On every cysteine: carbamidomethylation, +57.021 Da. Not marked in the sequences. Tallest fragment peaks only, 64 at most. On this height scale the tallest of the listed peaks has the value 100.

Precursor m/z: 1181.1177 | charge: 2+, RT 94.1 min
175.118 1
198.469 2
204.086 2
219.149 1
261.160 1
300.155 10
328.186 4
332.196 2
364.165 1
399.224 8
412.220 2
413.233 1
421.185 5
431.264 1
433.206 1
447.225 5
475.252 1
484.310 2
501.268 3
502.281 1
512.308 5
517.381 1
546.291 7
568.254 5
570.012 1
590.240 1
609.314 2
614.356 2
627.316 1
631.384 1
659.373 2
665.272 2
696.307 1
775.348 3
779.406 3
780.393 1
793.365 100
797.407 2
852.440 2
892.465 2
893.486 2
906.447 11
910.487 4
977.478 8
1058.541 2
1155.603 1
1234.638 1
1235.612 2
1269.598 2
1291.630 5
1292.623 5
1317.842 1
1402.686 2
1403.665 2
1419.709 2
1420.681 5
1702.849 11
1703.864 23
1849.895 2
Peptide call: VLDALFPSVQGGTVAIPGAFGCGK [firm, 99%]
Molecular formula: C107H169N27O31S | Monoisotopic mass: 2360.2199 Da | Error: +0.4 ppm | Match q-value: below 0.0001 | Protein: V-type proton ATPase catalytic subunit A (SMACR_07533, A0A8S8ZUJ3) | Position in protein: 452-475 | Protein's organism: Sordaria macrospora
Peak labels:
175.118 1 none
198.469 2 none
204.086 2 none
219.149 1 none
261.160 1 internal LF
300.155 10 internal LDA
328.186 4 b3
332.196 2 internal ALF
364.165 1 y3
399.224 8 b4
412.220 2 internal PSVQ
413.233 1 none
421.185 5 y4
431.264 1 none
433.206 1 none
447.225 5 internal DALF
475.252 1 none
484.310 2 a5
501.268 3 none
502.281 1 none
512.308 5 b5
517.381 1 none
546.291 7 none
568.254 5 y5
570.012 1 none
590.240 1 internal PGAFGC
609.314 2 none
614.356 2 none
627.316 1 none
631.384 1 a6
659.373 2 b6
665.272 2 none
696.307 1 y7
775.348 3 none
779.406 3 none
780.393 1 none
793.365 100 y8
797.407 2 none
852.440 2 none
892.465 2 none
893.486 2 none
906.447 11 y9
910.487 4 none
977.478 8 y10
1058.541 2 none
1155.603 1 none
1234.638 1 y13
1235.612 2 none
1269.598 2 none
1291.630 5 y14
1292.623 5 y14+i
1317.842 1 none
1402.686 2 y15-NH3
1403.665 2 none
1419.709 2 y15
1420.681 5 none
1702.849 11 y18
1703.864 23 none
1849.895 2 y19

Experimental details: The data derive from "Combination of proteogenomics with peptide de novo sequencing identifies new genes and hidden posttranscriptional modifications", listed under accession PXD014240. Origin (species): Sordaria macrospora. Conditions of this sample: strain: R19027 (wild type); genotype: wild type; genome: PRJNA391581; material: mycelium; time: 7 days; medium: BMM liquid medium; method: trypsin digestion, pH 8. Digested with trypsin.